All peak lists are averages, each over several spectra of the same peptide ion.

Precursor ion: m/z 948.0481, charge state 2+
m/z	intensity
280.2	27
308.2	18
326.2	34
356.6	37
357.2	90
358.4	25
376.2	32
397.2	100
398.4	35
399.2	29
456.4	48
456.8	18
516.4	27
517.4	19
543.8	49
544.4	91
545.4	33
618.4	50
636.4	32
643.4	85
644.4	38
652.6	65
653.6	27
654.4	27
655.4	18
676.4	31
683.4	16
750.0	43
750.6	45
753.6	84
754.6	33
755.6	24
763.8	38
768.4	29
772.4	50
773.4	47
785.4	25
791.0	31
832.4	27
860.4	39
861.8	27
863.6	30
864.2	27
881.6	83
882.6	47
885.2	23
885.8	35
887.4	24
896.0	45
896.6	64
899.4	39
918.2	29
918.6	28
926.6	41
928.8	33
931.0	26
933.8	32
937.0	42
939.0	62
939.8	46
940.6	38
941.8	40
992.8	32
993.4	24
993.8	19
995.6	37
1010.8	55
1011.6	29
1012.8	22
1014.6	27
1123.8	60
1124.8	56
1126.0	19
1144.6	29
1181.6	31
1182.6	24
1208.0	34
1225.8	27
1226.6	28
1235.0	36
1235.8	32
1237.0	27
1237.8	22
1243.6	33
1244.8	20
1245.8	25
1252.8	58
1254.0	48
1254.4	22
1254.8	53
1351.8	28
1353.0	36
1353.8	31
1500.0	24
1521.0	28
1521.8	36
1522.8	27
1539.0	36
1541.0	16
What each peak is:
357.2  y3
456.4  y4
652.6  y6
753.6  y7
881.6  y8
1010.8  y9
1123.8  y10
1252.8  y11
1351.8  y12
676.4  y12++
750.0  y13++
326.2  b3
397.2  b4
544.4  b5
643.4  b6
772.4  b7
1014.6  b9
1243.6  b11
1539.0  b14
308.2  b3-H2O
1225.8  b11-H2O
1226.6  b11-NH3
1521.0  b14-H2O
516.4  a5
939.0  parent-H2O++
358.4  y3 isotope
398.4  b4 isotope
545.4  b5 isotope
644.4  b6 isotope
653.6  y6 isotope
754.6  y7 isotope
882.6  y8 isotope
1254.0  y11 isotope
Proposed sequence: Q(pyro)TLAFVEIEKTPVVPIK
Probability: 0.99
Matched intensity: 43%

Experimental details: The analysed material came from Danio rerio. Fragmentation was done with CID. Low-resolution MS/MS; allow 0.5 m/z on fragment masses.